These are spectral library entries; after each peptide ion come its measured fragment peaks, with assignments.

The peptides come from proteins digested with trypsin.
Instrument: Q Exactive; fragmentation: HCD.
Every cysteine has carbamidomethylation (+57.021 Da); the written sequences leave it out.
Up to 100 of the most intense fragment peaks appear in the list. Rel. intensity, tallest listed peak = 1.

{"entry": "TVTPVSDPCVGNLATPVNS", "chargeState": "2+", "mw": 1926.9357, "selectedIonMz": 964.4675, "msms": [
  {"mz": 136.076, "intensity": 0.26},
  {"mz": 169.133, "intensity": 0.21},
  {"mz": 173.128, "intensity": 0.06, "ann": "a2"},
  {"mz": 175.119, "intensity": 0.19},
  {"mz": 197.128, "intensity": 0.25},
  {"mz": 201.123, "intensity": 0.14, "ann": "b2"},
  {"mz": 202.082, "intensity": 0.08, "ann": "y2-H2O"},
  {"mz": 203.066, "intensity": 0.10, "ann": "y2-NH3"},
  {"mz": 216.098, "intensity": 0.09},
  {"mz": 220.093, "intensity": 0.26, "ann": "y2"},
  {"mz": 232.140, "intensity": 0.06},
  {"mz": 235.144, "intensity": 0.34},
  {"mz": 237.123, "intensity": 0.15},
  {"mz": 263.139, "intensity": 0.31},
  {"mz": 265.118, "intensity": 0.10},
  {"mz": 290.146, "intensity": 0.07},
  {"mz": 298.176, "intensity": 0.09, "ann": "int(VTP)"},
  {"mz": 302.169, "intensity": 0.07, "ann": "b3"},
  {"mz": 304.129, "intensity": 0.06},
  {"mz": 311.171, "intensity": 0.21, "ann": "int(PVN)"},
  {"mz": 319.163, "intensity": 0.06, "ann": "y3"},
  {"mz": 334.138, "intensity": 0.08},
  {"mz": 346.176, "intensity": 0.28},
  {"mz": 347.173, "intensity": 0.06},
  {"mz": 352.150, "intensity": 0.08},
  {"mz": 364.186, "intensity": 0.28},
  {"mz": 398.205, "intensity": 0.07, "ann": "y4-H2O"},
  {"mz": 399.187, "intensity": 0.29, "ann": "y4-NH3"},
  {"mz": 405.176, "intensity": 0.12},
  {"mz": 416.214, "intensity": 1.00, "ann": "y4"},
  {"mz": 419.186, "intensity": 0.07},
  {"mz": 469.208, "intensity": 0.05},
  {"mz": 486.233, "intensity": 0.13},
  {"mz": 499.250, "intensity": 0.06, "ann": "y5-H2O"},
  {"mz": 500.233, "intensity": 0.11, "ann": "y5-NH3"},
  {"mz": 504.244, "intensity": 0.08},
  {"mz": 509.238, "intensity": 0.09},
  {"mz": 517.261, "intensity": 0.26, "ann": "y5"},
  {"mz": 552.245, "intensity": 0.08},
  {"mz": 566.221, "intensity": 0.11},
  {"mz": 570.261, "intensity": 0.05},
  {"mz": 596.270, "intensity": 0.06},
  {"mz": 614.281, "intensity": 0.05},
  {"mz": 641.308, "intensity": 0.08, "ann": "int(PCVGNL)"},
  {"mz": 649.297, "intensity": 0.08},
  {"mz": 658.328, "intensity": 0.06},
  {"mz": 665.291, "intensity": 0.07},
  {"mz": 667.306, "intensity": 0.10},
  {"mz": 685.316, "intensity": 0.05},
  {"mz": 688.327, "intensity": 0.07},
  {"mz": 700.353, "intensity": 0.08, "ann": "b7"},
  {"mz": 715.308, "intensity": 0.05},
  {"mz": 752.324, "intensity": 0.15},
  {"mz": 755.339, "intensity": 0.05},
  {"mz": 759.362, "intensity": 0.10},
  {"mz": 795.383, "intensity": 0.06},
  {"mz": 796.369, "intensity": 0.07},
  {"mz": 813.388, "intensity": 0.08},
  {"mz": 814.382, "intensity": 0.06},
  {"mz": 823.358, "intensity": 0.21},
  {"mz": 874.395, "intensity": 0.05},
  {"mz": 915.419, "intensity": 0.05},
  {"mz": 920.497, "intensity": 0.22},
  {"mz": 931.410, "intensity": 0.16},
  {"mz": 938.377, "intensity": 0.10},
  {"mz": 955.470, "intensity": 0.06, "ann": "prec-H2O^2"},
  {"mz": 955.932, "intensity": 0.08},
  {"mz": 995.407, "intensity": 0.56},
  {"mz": 1015.447, "intensity": 0.05},
  {"mz": 1032.456, "intensity": 0.19},
  {"mz": 1039.491, "intensity": 0.07},
  {"mz": 1056.503, "intensity": 0.09, "ann": "b10"},
  {"mz": 1063.455, "intensity": 0.05},
  {"mz": 1096.456, "intensity": 0.63},
  {"mz": 1179.528, "intensity": 0.19},
  {"mz": 1193.562, "intensity": 0.05},
  {"mz": 1210.584, "intensity": 0.06, "ann": "y12-H2O"},
  {"mz": 1211.572, "intensity": 0.12, "ann": "y12-NH3"},
  {"mz": 1221.511, "intensity": 0.05},
  {"mz": 1227.549, "intensity": 0.05},
  {"mz": 1228.597, "intensity": 0.09, "ann": "y12"},
  {"mz": 1243.525, "intensity": 0.56},
  {"mz": 1250.567, "intensity": 0.13},
  {"mz": 1251.555, "intensity": 0.05},
  {"mz": 1312.624, "intensity": 0.05},
  {"mz": 1314.560, "intensity": 0.34},
  {"mz": 1337.601, "intensity": 0.14},
  {"mz": 1339.639, "intensity": 0.05},
  {"mz": 1340.636, "intensity": 0.05, "ann": "b13"},
  {"mz": 1367.590, "intensity": 0.06},
  {"mz": 1368.593, "intensity": 0.08},
  {"mz": 1401.595, "intensity": 0.42},
  {"mz": 1411.691, "intensity": 0.07, "ann": "b14"},
  {"mz": 1494.721, "intensity": 0.09, "ann": "b15-H2O"},
  {"mz": 1500.653, "intensity": 0.05},
  {"mz": 1512.738, "intensity": 0.13, "ann": "b15"},
  {"mz": 1564.662, "intensity": 0.13},
  {"mz": 1601.702, "intensity": 0.05},
  {"mz": 1656.834, "intensity": 0.16},
  {"mz": 1665.707, "intensity": 0.13}
]}
Confidence: 90%

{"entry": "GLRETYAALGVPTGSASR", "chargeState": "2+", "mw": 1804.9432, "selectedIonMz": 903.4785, "msms": [
  {"mz": 129.102, "intensity": 0.25},
  {"mz": 136.076, "intensity": 0.22, "ann": "Y immonium"},
  {"mz": 143.118, "intensity": 0.19, "ann": "a2"},
  {"mz": 147.113, "intensity": 0.05},
  {"mz": 173.128, "intensity": 0.06},
  {"mz": 175.119, "intensity": 0.51, "ann": "y1"},
  {"mz": 185.091, "intensity": 0.05},
  {"mz": 187.072, "intensity": 0.07},
  {"mz": 187.144, "intensity": 0.15},
  {"mz": 201.087, "intensity": 0.09},
  {"mz": 201.123, "intensity": 0.23},
  {"mz": 212.103, "intensity": 0.18},
  {"mz": 214.155, "intensity": 0.07},
  {"mz": 215.138, "intensity": 0.07},
  {"mz": 225.991, "intensity": 0.07},
  {"mz": 229.118, "intensity": 0.09},
  {"mz": 242.150, "intensity": 0.17, "ann": "int(ALG)"},
  {"mz": 243.133, "intensity": 0.07},
  {"mz": 244.091, "intensity": 0.06},
  {"mz": 244.165, "intensity": 0.20},
  {"mz": 253.166, "intensity": 0.17},
  {"mz": 272.159, "intensity": 0.07},
  {"mz": 276.168, "intensity": 0.06},
  {"mz": 285.157, "intensity": 0.05},
  {"mz": 286.140, "intensity": 0.06},
  {"mz": 303.177, "intensity": 0.07},
  {"mz": 376.149, "intensity": 0.07},
  {"mz": 447.186, "intensity": 0.07},
  {"mz": 456.256, "intensity": 0.09, "ann": "b4"},
  {"mz": 514.219, "intensity": 0.05},
  {"mz": 518.223, "intensity": 0.06},
  {"mz": 600.980, "intensity": 0.06},
  {"mz": 615.310, "intensity": 0.08},
  {"mz": 629.298, "intensity": 0.06},
  {"mz": 644.293, "intensity": 0.08},
  {"mz": 657.327, "intensity": 0.05, "ann": "y7-H2O"},
  {"mz": 658.320, "intensity": 0.27, "ann": "y7-NH3"},
  {"mz": 660.313, "intensity": 0.05},
  {"mz": 672.333, "intensity": 0.06},
  {"mz": 675.342, "intensity": 1.00, "ann": "y7"},
  {"mz": 685.328, "intensity": 0.06},
  {"mz": 688.374, "intensity": 0.55},
  {"mz": 739.363, "intensity": 0.06},
  {"mz": 757.379, "intensity": 0.09, "ann": "y8-NH3"},
  {"mz": 774.404, "intensity": 0.21, "ann": "y8"},
  {"mz": 787.432, "intensity": 0.09},
  {"mz": 788.444, "intensity": 0.15},
  {"mz": 798.419, "intensity": 0.05},
  {"mz": 831.432, "intensity": 0.66, "ann": "y9"},
  {"mz": 839.403, "intensity": 0.05},
  {"mz": 841.384, "intensity": 0.05},
  {"mz": 841.906, "intensity": 0.06},
  {"mz": 842.410, "intensity": 0.09},
  {"mz": 845.431, "intensity": 0.16},
  {"mz": 848.464, "intensity": 0.18},
  {"mz": 849.868, "intensity": 0.18},
  {"mz": 850.355, "intensity": 0.29},
  {"mz": 850.898, "intensity": 0.08},
  {"mz": 851.934, "intensity": 0.09},
  {"mz": 858.477, "intensity": 0.24},
  {"mz": 859.488, "intensity": 0.29},
  {"mz": 860.473, "intensity": 0.05},
  {"mz": 862.444, "intensity": 0.08, "ann": "b8"},
  {"mz": 881.473, "intensity": 0.37},
  {"mz": 885.465, "intensity": 0.07},
  {"mz": 886.428, "intensity": 0.06},
  {"mz": 888.486, "intensity": 0.07},
  {"mz": 893.914, "intensity": 0.08},
  {"mz": 894.454, "intensity": 0.31},
  {"mz": 894.968, "intensity": 0.46, "ann": "prec-NH3^2"},
  {"mz": 895.445, "intensity": 0.33},
  {"mz": 910.437, "intensity": 0.30},
  {"mz": 921.413, "intensity": 0.05},
  {"mz": 944.523, "intensity": 0.32, "ann": "y10"},
  {"mz": 952.403, "intensity": 0.28},
  {"mz": 957.538, "intensity": 0.16},
  {"mz": 958.551, "intensity": 0.31},
  {"mz": 975.523, "intensity": 0.09, "ann": "b9"},
  {"mz": 987.485, "intensity": 0.08},
  {"mz": 1003.505, "intensity": 0.06},
  {"mz": 1015.548, "intensity": 0.31, "ann": "y11"},
  {"mz": 1032.533, "intensity": 0.07, "ann": "b10"},
  {"mz": 1051.473, "intensity": 0.27},
  {"mz": 1057.610, "intensity": 0.08},
  {"mz": 1060.500, "intensity": 0.06},
  {"mz": 1086.591, "intensity": 0.21, "ann": "y12"},
  {"mz": 1098.548, "intensity": 0.17},
  {"mz": 1103.601, "intensity": 0.06},
  {"mz": 1131.616, "intensity": 0.40, "ann": "b11"},
  {"mz": 1163.538, "intensity": 0.06},
  {"mz": 1164.564, "intensity": 0.14},
  {"mz": 1202.665, "intensity": 0.18},
  {"mz": 1204.619, "intensity": 0.09},
  {"mz": 1249.653, "intensity": 0.08, "ann": "y13"},
  {"mz": 1293.596, "intensity": 0.16},
  {"mz": 1320.650, "intensity": 0.06},
  {"mz": 1350.705, "intensity": 0.07, "ann": "y14"},
  {"mz": 1479.746, "intensity": 0.61, "ann": "y15"},
  {"mz": 1481.724, "intensity": 0.07},
  {"mz": 1631.833, "intensity": 0.07, "ann": "b17"}
]}
Confidence: 99%

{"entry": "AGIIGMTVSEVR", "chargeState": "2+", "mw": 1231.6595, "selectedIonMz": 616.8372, "msms": [
  {"mz": 86.097, "intensity": 1.00, "ann": "L/I immonium"},
  {"mz": 87.056, "intensity": 0.02},
  {"mz": 89.071, "intensity": 0.03},
  {"mz": 96.773, "intensity": 0.03},
  {"mz": 97.605, "intensity": 0.03},
  {"mz": 101.071, "intensity": 0.07, "ann": "a2"},
  {"mz": 102.055, "intensity": 0.06, "ann": "E immonium"},
  {"mz": 104.053, "intensity": 0.04, "ann": "M immonium"},
  {"mz": 110.072, "intensity": 0.03},
  {"mz": 115.087, "intensity": 0.02},
  {"mz": 120.081, "intensity": 0.18},
  {"mz": 129.102, "intensity": 0.13},
  {"mz": 130.086, "intensity": 0.02},
  {"mz": 136.076, "intensity": 0.12},
  {"mz": 143.118, "intensity": 0.07, "ann": "int(GI-CO)"},
  {"mz": 147.113, "intensity": 0.04},
  {"mz": 157.133, "intensity": 0.09},
  {"mz": 158.092, "intensity": 0.02, "ann": "y1-NH3"},
  {"mz": 159.076, "intensity": 0.03},
  {"mz": 169.096, "intensity": 0.02, "ann": "int(VS-H2O)"},
  {"mz": 169.133, "intensity": 0.02},
  {"mz": 171.112, "intensity": 0.03, "ann": "int(GI)"},
  {"mz": 173.128, "intensity": 0.06, "ann": "int(TV-CO)"},
  {"mz": 175.119, "intensity": 0.15, "ann": "y1"},
  {"mz": 177.102, "intensity": 0.05},
  {"mz": 183.076, "intensity": 0.03},
  {"mz": 183.149, "intensity": 0.04},
  {"mz": 185.092, "intensity": 0.02},
  {"mz": 185.128, "intensity": 0.07},
  {"mz": 185.164, "intensity": 0.03},
  {"mz": 186.087, "intensity": 0.02},
  {"mz": 187.070, "intensity": 0.03},
  {"mz": 187.107, "intensity": 0.02, "ann": "int(VS)"},
  {"mz": 187.144, "intensity": 0.03},
  {"mz": 197.128, "intensity": 0.04},
  {"mz": 199.180, "intensity": 0.05, "ann": "int(II-CO)"},
  {"mz": 200.102, "intensity": 0.06},
  {"mz": 201.123, "intensity": 0.07, "ann": "int(TV)"},
  {"mz": 204.134, "intensity": 0.02},
  {"mz": 205.098, "intensity": 0.04},
  {"mz": 211.144, "intensity": 0.02},
  {"mz": 213.159, "intensity": 0.03},
  {"mz": 214.154, "intensity": 0.04, "ann": "a3"},
  {"mz": 215.139, "intensity": 0.04},
  {"mz": 217.082, "intensity": 0.03, "ann": "int(SE)"},
  {"mz": 227.174, "intensity": 0.02, "ann": "int(II)"},
  {"mz": 228.134, "intensity": 0.03},
  {"mz": 229.118, "intensity": 0.03, "ann": "int(EV)"},
  {"mz": 235.143, "intensity": 0.03},
  {"mz": 240.134, "intensity": 0.02},
  {"mz": 242.150, "intensity": 0.33, "ann": "b3"},
  {"mz": 244.165, "intensity": 0.05},
  {"mz": 249.123, "intensity": 0.03},
  {"mz": 254.149, "intensity": 0.03},
  {"mz": 261.155, "intensity": 0.04},
  {"mz": 267.133, "intensity": 0.03},
  {"mz": 271.175, "intensity": 0.02},
  {"mz": 274.187, "intensity": 0.05, "ann": "y2"},
  {"mz": 284.197, "intensity": 0.03, "ann": "int(GII)"},
  {"mz": 288.203, "intensity": 0.02},
  {"mz": 299.171, "intensity": 0.04},
  {"mz": 303.176, "intensity": 0.03},
  {"mz": 304.166, "intensity": 0.04},
  {"mz": 327.238, "intensity": 0.05},
  {"mz": 332.159, "intensity": 0.03},
  {"mz": 384.260, "intensity": 0.03},
  {"mz": 428.260, "intensity": 0.03},
  {"mz": 480.248, "intensity": 0.02},
  {"mz": 490.262, "intensity": 0.08, "ann": "y4"},
  {"mz": 508.251, "intensity": 0.04},
  {"mz": 509.241, "intensity": 0.03},
  {"mz": 540.347, "intensity": 0.02},
  {"mz": 560.318, "intensity": 0.08},
  {"mz": 573.335, "intensity": 0.02},
  {"mz": 589.331, "intensity": 0.07, "ann": "y5"},
  {"mz": 594.299, "intensity": 0.03},
  {"mz": 621.329, "intensity": 0.04},
  {"mz": 624.277, "intensity": 0.03},
  {"mz": 632.290, "intensity": 0.03},
  {"mz": 660.799, "intensity": 0.02},
  {"mz": 671.354, "intensity": 0.02},
  {"mz": 688.369, "intensity": 0.09},
  {"mz": 690.377, "intensity": 0.19, "ann": "y6"},
  {"mz": 721.314, "intensity": 0.02},
  {"mz": 723.346, "intensity": 0.04},
  {"mz": 739.349, "intensity": 0.03},
  {"mz": 750.375, "intensity": 0.05},
  {"mz": 767.863, "intensity": 0.02},
  {"mz": 810.371, "intensity": 0.04},
  {"mz": 821.416, "intensity": 0.11, "ann": "y7"},
  {"mz": 834.405, "intensity": 0.03},
  {"mz": 836.422, "intensity": 0.02},
  {"mz": 851.421, "intensity": 0.03},
  {"mz": 852.422, "intensity": 0.03},
  {"mz": 860.425, "intensity": 0.02, "ann": "y8-H2O"},
  {"mz": 878.439, "intensity": 0.55, "ann": "y8"},
  {"mz": 881.411, "intensity": 0.04},
  {"mz": 920.471, "intensity": 0.03},
  {"mz": 991.523, "intensity": 0.17, "ann": "y9"},
  {"mz": 1034.524, "intensity": 0.08}
]}
Confidence: 99%